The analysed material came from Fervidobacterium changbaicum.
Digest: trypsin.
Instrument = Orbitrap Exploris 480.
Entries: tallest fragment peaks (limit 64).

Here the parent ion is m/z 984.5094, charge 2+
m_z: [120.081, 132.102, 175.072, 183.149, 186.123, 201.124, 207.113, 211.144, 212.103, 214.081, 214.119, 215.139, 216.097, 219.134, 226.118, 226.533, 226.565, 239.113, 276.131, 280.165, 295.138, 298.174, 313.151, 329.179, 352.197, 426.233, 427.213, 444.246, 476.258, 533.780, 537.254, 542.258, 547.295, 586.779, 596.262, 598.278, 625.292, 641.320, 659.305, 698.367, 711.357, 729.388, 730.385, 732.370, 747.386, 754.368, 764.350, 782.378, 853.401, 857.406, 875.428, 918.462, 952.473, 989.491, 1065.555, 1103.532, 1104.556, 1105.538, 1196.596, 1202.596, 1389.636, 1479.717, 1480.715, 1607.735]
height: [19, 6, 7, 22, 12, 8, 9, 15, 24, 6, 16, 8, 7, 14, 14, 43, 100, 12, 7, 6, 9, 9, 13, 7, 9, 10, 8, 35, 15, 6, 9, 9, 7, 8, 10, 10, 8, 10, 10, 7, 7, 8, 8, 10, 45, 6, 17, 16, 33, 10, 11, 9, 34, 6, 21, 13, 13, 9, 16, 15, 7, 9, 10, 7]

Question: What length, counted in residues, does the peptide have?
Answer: Number of residues: 18.

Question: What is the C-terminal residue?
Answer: L/I = leucine or isoleucine.

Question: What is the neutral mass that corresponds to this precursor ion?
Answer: The m/z less the proton mass (1.00728), all multiplied by 2, is 1967.004 Da.

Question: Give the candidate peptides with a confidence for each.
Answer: THLDESVAVIMLTNPNTL, probability 0.99

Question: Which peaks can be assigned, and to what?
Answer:
132.102,y1
215.139,y2-H2O
239.113,b2
295.138,internal-TNP-H2O
313.151,internal-TNP
329.179,y3-H2O
352.197,b3
426.233,y4-H2O
427.213,y4-NH3
444.246,y4
596.262,b5
641.320,y6-H2O
764.350,b7-H2O
853.401,b8
952.473,b9
1065.555,b10
1196.596,b11